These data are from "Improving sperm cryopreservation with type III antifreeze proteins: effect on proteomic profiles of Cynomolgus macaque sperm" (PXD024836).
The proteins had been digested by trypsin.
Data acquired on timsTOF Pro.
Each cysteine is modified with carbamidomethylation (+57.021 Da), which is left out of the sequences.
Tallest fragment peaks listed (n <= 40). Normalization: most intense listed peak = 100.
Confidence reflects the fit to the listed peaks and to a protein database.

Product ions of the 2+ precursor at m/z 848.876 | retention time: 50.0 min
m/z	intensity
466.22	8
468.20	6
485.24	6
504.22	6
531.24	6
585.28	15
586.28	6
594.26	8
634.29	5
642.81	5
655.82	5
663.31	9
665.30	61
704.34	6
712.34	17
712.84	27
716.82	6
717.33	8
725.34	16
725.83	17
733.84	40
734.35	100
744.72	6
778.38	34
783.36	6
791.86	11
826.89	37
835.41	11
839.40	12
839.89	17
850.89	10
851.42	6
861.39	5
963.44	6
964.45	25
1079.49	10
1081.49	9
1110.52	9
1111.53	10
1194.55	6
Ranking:
  DSTSLNDWLACTSAR | probable, 90%
PTMs: only the fixed ones
Molecular formula: C69H109N21O27S
Neutral mass: 1695.737 Da
Order not shown by the fragments: D1-L5, C11-R15
Fragment assignments: 665.30 y6 | 778.38 y7 | 964.45 y8 | 1079.49 y9 | 594.26 y5 | 504.22 b5 | 531.24 y9-H2O 2+